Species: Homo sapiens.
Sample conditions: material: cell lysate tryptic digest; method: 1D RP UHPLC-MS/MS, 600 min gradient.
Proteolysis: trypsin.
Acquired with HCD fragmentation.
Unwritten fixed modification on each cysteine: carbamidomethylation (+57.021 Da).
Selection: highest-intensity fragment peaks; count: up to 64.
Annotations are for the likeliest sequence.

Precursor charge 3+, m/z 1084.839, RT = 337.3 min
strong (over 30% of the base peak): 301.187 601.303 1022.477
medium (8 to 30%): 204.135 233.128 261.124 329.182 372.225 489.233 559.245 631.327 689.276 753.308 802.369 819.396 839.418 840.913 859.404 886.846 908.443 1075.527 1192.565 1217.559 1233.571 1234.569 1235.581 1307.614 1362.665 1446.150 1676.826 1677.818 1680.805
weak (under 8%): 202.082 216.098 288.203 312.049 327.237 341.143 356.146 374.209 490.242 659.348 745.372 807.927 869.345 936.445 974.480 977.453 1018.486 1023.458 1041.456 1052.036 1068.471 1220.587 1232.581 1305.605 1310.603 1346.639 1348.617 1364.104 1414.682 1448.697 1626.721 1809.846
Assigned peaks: y2 +GK (204.135) | y3 +P (301.187) | y4 +A (372.225) | y6 +CV (631.327) | y7 +N (745.372) | y8 +Y (908.443) | y9 +N (1022.477) | y11 +GI (1192.565) | y12 +D (1307.614) | y15 +PYL (1680.805) | y15^2 (840.913) | y16 +E (1809.846) | y18^2 +PE (1018.486) | b2 +NS (202.082) | b6 (559.245) | b8 +FL (819.396) | b12 (1217.559) | b7-NH3 (689.276) | b8-NH3 (802.369) | b9-NH3 (859.404) | a3 (261.124) | PEE internal (356.146) | PYL internal (374.209) | PYLD internal (489.233)
Best hit: NSSAQAFLGPEN(deam)PEEPYLDGINYNCVAPGK, leaning; NSSAQAFLGPENPEEPYLDGINYNCVAPGK at M+1, doubtful
Protein: Structural maintenance of chromosomes protein 1A (SMC1A, Q14683)
Precursor neutral mass: 3251.495 Da